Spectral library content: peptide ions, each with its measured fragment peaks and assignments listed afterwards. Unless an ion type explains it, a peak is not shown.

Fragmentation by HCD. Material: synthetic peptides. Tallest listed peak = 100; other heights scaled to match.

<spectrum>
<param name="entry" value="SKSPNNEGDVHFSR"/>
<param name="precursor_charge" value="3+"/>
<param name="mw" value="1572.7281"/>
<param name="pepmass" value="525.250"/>
<masses>110.07 157.10 167.08 175.12 184.11 185.09 198.12 199.11 212.10 215.10 216.13 229.09 237.13 244.09 245.13 262.15 273.64 281.12 285.16 299.13 303.17 323.18 326.15 358.14 391.21 392.20 409.22 413.18 416.14 424.53 455.19 464.72 473.72 522.23 529.25 530.74 546.28 579.25 587.77 627.78 636.29 645.35 670.80 671.30 679.81 760.38 800.37 817.40 928.43 946.44 1043.46 1060.48 1157.50 1174.53</masses>
<heights>29 26 11 20 13 15 28 12 35 5 93 10 14 5 4 38 60 16 18 5 39 33 17 5 4 4 100 9 4 12 11 12 6 4 8 10 82 14 15 20 36 62 5 11 12 14 4 70 8 26 8 36 10 28</heights>
<ann>"immonium H" "int(SP-CO)" "int(SP-H2O)" "y(1)" "int(PN-CO)" "int(SP)" "b(2)-H2O" "b(2)-NH3" "int(PN)" "int(DV)" "b(2)" "int(NN)" "int(VH)" "int(NE)" "y(2)-NH3" "y(2)" "y(4)²⁺" "int(SPN-H2O)" "b(3)-H2O" "int(SPN)" "b(3)" "y(5)²⁺" "int(PNN)" "int(NNE)" "y(3)-H2O" "y(3)-NH3" "y(3)" "int(SPNN)" "int(NEGD)" "y(11)³⁺" "int(PNNE)" "y(8)-H2O²⁺" "y(8)²⁺" "y(9)-NH3²⁺" "y(4)-NH3" "y(9)²⁺" "y(4)" "y(10)-NH3²⁺" "y(10)²⁺" "y(11)-NH3²⁺" "y(11)²⁺" "y(5)" "y(12)-H2O²⁺" "y(12)-NH3²⁺" "y(12)²⁺" "y(6)" "y(7)-NH3" "y(7)" "y(8)-H2O" "y(8)" "y(9)-NH3" "y(9)" "y(10)-NH3" "y(10)"</ann>
</spectrum>
P(correct): 99%